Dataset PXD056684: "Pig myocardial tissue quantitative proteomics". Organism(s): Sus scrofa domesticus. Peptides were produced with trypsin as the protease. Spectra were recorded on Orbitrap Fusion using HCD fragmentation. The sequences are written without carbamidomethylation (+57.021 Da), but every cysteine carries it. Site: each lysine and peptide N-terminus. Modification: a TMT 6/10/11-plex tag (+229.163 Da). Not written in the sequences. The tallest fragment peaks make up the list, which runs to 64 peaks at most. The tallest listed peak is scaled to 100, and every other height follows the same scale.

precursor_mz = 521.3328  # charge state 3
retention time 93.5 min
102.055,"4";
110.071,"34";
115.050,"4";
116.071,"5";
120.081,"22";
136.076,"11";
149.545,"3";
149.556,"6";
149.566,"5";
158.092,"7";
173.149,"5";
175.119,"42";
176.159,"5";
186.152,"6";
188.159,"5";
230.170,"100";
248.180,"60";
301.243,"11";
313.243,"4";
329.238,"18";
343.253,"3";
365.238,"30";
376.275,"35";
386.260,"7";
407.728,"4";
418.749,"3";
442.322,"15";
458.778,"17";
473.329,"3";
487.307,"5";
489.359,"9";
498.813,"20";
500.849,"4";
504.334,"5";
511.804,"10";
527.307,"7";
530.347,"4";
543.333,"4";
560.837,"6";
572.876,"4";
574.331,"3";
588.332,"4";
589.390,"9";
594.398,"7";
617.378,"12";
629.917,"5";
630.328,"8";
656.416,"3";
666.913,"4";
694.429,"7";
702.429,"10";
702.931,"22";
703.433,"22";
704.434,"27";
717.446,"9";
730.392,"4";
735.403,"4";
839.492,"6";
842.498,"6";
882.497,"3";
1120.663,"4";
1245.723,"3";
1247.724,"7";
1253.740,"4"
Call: VIFQLKAER 99%
Mods: only the fixed ones
Theoretical neutral mass: 1560.9757 Da
Precursor mass error: +0.5 ppm
Intensity explained: 37%
Measured neutral mass: 1560.977 Da
Order not shown by the fragments: L5-K6
Matched peaks: 230.170 intact tag; 175.119 y1; 120.081 imm. F; 329.238 b1; 442.322 b2; 617.378 y8 2+; 301.243 a1; 589.390 b3; 717.446 b4; 158.092 y1-NH3; 594.398 b6 2+; 560.837 y7 2+; 487.307 y6 2+; 629.917 b7 2+; 102.055 imm. E; 1120.663 y7